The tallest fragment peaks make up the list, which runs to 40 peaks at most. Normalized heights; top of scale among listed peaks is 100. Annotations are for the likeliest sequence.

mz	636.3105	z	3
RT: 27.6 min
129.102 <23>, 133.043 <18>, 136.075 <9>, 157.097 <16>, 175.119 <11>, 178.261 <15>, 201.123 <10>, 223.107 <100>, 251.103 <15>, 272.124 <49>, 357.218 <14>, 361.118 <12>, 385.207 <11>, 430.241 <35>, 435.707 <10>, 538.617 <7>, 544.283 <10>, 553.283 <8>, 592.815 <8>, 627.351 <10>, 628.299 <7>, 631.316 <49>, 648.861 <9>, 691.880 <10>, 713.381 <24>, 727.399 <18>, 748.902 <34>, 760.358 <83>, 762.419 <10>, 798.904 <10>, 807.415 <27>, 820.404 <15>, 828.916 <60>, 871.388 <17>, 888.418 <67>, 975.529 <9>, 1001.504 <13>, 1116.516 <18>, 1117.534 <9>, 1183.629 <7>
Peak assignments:
- 762.419: y6+
- 975.529: y8+ +NV
- 1183.629: y10+ +AH
- 648.861: y11++ +I
- 713.381: y12++ +E
- 748.902: y13++ +A
- 828.916: y14++ +C(+57.02)
- 251.103: b2+ +SY
- 129.102: y1-H2O+
- 820.404: y14-NH3++
- 223.107: a2+
- 361.118: C(+57.02)AE internal
- 385.207: AEIA internal
- 133.043: imm. C(cam)
- 136.075: imm. Y
Candidate peptides: {"SYC(+57.02)AEIAHNVSSK(+43.01)NRK": "30%", "none of these": "70%"}

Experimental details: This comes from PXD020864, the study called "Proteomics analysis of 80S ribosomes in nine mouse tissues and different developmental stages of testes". Origin (species): Mus musculus. 80S monosomes isolated; proteins extracted in urea buffer, trypsin digested, desalted on tC18 Sep-Pak; nanoLC (Easy-nLC 1200, PepMap C18 trap and 25 cm analytical column) coupled to Orbitrap Fusion Lumos. Sample details: material: kidney; time: adult; extract: 80S ribosome (monosome) proteins. Protease used: trypsin. Setup: Orbitrap Fusion Lumos, HCD.